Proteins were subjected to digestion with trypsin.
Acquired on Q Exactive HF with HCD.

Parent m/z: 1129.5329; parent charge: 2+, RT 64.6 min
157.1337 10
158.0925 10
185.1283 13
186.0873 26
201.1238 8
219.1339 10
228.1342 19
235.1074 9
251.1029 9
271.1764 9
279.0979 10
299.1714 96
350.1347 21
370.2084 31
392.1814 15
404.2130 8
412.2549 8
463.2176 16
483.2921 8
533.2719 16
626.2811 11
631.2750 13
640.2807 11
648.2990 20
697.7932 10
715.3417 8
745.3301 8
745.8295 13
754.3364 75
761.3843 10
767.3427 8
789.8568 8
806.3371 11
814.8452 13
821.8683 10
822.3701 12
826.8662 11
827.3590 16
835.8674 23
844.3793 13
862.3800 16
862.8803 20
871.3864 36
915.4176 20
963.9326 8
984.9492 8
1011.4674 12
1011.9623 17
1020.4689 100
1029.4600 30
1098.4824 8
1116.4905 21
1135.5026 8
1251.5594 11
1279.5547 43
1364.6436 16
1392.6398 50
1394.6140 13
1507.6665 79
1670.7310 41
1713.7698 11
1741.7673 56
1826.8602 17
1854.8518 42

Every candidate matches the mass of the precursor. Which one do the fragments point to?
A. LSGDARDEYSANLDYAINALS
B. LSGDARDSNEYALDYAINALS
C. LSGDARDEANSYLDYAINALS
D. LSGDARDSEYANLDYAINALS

Candidate C.

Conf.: 0.99
Peak labels:
157.1337	int(AI-CO)
158.0925	int(AN-CO)
185.1283	int(AI)
186.0873	int(AN)
201.1238	b2
219.1339	y2
228.1342	int(IN)
235.1074	int(YA)
251.1029	int(SY)
279.0979	int(DY)
299.1714	int(AIN)
350.1347	int(DYA)
370.2084	int(AINA)
392.1814	int(YLD)
404.2130	y4
412.2549	int(INAL)
463.2176	int(LDYA)
631.2750	b12-H2O²⁺
640.2807	b12²⁺
715.3417	b7
745.3301	b14-H2O²⁺
745.8295	b14-NH3²⁺
754.3364	b14²⁺
826.8662	b15-H2O²⁺
827.3590	b8-NH3
835.8674	b15²⁺
844.3793	b8
862.3800	b16-H2O²⁺
862.8803	b16-NH3²⁺
871.3864	b16²⁺
915.4176	b9
984.9492	b18²⁺
1011.9623	b19-NH3²⁺
1020.4689	b19²⁺
1029.4600	b10
1098.4824	b11-H2O
1116.4905	b11
1251.5594	a12
1279.5547	b12
1364.6436	a13
1392.6398	b13
1507.6665	b14
1670.7310	b15
1713.7698	a16
1741.7673	b16
1826.8602	a17
1854.8518	b17